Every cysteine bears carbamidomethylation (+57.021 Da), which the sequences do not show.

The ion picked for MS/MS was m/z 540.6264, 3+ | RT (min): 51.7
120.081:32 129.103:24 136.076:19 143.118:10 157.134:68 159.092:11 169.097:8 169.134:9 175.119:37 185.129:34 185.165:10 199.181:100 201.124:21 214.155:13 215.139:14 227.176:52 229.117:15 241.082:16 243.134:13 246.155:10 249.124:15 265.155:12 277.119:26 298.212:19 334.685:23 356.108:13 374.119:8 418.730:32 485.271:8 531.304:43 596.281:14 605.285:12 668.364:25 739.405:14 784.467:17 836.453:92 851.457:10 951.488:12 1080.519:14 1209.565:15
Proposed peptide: LLAIEEDPAHGLWR (prob. 0.99)
Chemical formula: C74H114N20O21 | Calculated monoisotopic mass: 1618.8467 Da | Intensity explained: 72% | Bonds covered: 10 of 13 | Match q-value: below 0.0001 | Protein: DUF3516 domain-containing protein (OGH68_04570, A0ABY6I1G1) | Position in protein: 803-816 | Species: Streptomyces peucetius | Stretches of unproven order: G11-W13
Assignments:
m/z 157.134: int(LA-28)
m/z 159.092: imm. W
m/z 169.097: int(PA)
m/z 175.119: y1
m/z 185.129: int(LA)
m/z 199.181: a2
m/z 215.139: int(IE-28)
m/z 227.176: b2
m/z 243.134: int(IE)
m/z 298.212: b3
m/z 334.685: y5^2+
m/z 356.108: int(EED-18)
m/z 374.119: int(EED)
m/z 418.730: y7^2+
m/z 531.304: y4
m/z 596.281: y10-18^2+
m/z 605.285: y10^2+
m/z 668.364: y5
m/z 739.405: y6
m/z 836.453: y7
m/z 951.488: y8
m/z 1080.519: y9
m/z 1209.565: y10

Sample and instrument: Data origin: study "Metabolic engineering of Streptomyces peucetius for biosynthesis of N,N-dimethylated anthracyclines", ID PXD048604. Taxonomy: Streptomyces peucetius subsp. caesius. Proteins were proteolysed with trypsin. Acquisition details: instrument Q Exactive HF, fragmentation HCD.